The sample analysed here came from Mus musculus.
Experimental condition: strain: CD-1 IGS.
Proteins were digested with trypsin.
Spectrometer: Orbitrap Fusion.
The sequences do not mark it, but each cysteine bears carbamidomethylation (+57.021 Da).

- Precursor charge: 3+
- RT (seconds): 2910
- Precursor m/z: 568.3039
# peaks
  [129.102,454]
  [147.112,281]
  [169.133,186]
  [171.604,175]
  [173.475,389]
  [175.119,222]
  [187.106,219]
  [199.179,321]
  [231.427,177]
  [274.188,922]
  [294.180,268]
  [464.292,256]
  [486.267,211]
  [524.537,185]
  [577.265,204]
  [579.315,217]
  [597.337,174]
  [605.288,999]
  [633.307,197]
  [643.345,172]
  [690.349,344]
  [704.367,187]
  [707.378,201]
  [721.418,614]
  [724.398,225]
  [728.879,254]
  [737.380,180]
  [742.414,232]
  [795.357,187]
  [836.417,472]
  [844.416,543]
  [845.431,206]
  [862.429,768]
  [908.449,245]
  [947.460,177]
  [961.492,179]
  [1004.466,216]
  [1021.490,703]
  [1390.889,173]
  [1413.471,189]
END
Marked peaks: 175.12 -> y(1) +R, 274.19 -> y(2) +V, 605.29 -> y(5) +TDD, 704.37 -> y(6) +V, 862.43 -> y(8) +GT, 961.49 -> y(9) +V, 643.35 -> b(6), 742.41 -> b(7) +V, 844.42 -> y(8)-18, 721.42 -> y(14)-18^2+, 724.40 -> b(7)-18
Possible identities:
#1 ENKTAVVVGTVTDDVR (good, 90%)
Modifications: none
Elemental formula: C71H123N21O27
Backbone bonds with an ion: 7 of 15
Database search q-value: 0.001
Protein: Large ribosomal subunit protein eL18 (Rpl18, P35980)
Position in protein: 76-91
Taxon: Mus musculus
Measured neutral mass: 1701.890 Da
Residues whose order the peaks leave open: E1-V6, G9-T10, T12-D14